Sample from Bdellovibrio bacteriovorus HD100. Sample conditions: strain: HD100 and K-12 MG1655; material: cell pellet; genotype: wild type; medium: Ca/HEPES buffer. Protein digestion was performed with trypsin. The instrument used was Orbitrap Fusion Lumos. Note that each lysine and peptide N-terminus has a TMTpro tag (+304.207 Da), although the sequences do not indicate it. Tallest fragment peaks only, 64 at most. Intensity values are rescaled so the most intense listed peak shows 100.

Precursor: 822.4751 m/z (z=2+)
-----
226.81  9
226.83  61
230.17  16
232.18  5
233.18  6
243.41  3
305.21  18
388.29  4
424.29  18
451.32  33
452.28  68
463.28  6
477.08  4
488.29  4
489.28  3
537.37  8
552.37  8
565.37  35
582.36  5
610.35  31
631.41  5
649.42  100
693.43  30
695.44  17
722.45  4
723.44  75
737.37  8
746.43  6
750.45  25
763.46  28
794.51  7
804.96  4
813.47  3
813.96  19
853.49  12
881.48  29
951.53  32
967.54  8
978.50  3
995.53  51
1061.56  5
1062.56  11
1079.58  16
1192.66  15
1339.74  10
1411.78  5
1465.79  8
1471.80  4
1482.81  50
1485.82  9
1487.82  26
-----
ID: FIQGMNPTK
Confidence: 0.99
Not ruled out: n/a
Theoretical neutral mass: 1642.9362 Da
Matched intensity: 61%
Bonds covered: 8 of 8
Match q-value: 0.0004
Species: Bdellovibrio bacteriovorus
Measured neutral mass: 1642.936 Da
Residues the ladder does not order: none
Peaks accounted for:
mz,ion
305.21,cleaved tag
424.29,a1
451.32,y1
452.28,b1
537.37,a2
552.37,y2
565.37,b2
631.41,y3-H2O
649.42,y3
693.43,b3
722.45,a4
746.43,y4-NH3
750.45,b4
763.46,y4
813.47,parent-H2O++
813.96,parent-NH3++
853.49,a5
881.48,b5
951.53,y6
967.54,a6
978.50,b6-NH3
995.53,b6
1061.56,y7-H2O
1062.56,y7-NH3
1079.58,y7
1192.66,y8